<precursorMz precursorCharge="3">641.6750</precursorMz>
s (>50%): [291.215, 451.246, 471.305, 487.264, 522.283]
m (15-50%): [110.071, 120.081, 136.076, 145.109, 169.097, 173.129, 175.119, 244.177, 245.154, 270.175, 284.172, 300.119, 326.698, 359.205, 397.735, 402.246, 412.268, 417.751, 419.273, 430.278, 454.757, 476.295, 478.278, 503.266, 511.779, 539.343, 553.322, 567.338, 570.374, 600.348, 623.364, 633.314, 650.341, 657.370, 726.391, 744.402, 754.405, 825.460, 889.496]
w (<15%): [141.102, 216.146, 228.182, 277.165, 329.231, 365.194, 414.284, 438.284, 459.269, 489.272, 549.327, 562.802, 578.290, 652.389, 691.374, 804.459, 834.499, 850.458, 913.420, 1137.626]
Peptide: [iTRAQ4plex]-AITHLNNNFMFGQK[iTRAQ4plex]
Estimated probability: 99%
Precursor error: -2.3 ppm
Share of listed intensity explained: 40%
Bonds covered: 12 of 13
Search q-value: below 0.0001
Protein's organism: Mus musculus
Order not fixed by the main ion series: L5-N6
Fragment matches: 110.07 = immonium H, 120.08 = immonium F, 145.11 = cleaved tag, 216.15 = b1, 284.17 = b4++, 291.22 = y1, 329.23 = b2, 365.19 = internal HLN, 397.74 = b6++, 402.25 = y2-NH3, 412.27 = b3-H2O, 419.27 = y2, 430.28 = b3, 454.76 = b7++, 459.27 = y3-NH3, 476.30 = y3, 503.27 = b8-NH3++, 511.78 = b8++, 539.34 = a4, 549.33 = b4-H2O, 567.34 = b4, 623.36 = y4, 754.41 = y5

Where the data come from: Taxon: Mus musculus. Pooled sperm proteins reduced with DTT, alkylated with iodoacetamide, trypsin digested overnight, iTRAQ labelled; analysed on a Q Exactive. Sample conditions: material: sperm; itraq mix: Cmtm4 knockout and wild type. The digestion used trypsin. The mass spectrometer used for acquisition was Q Exactive.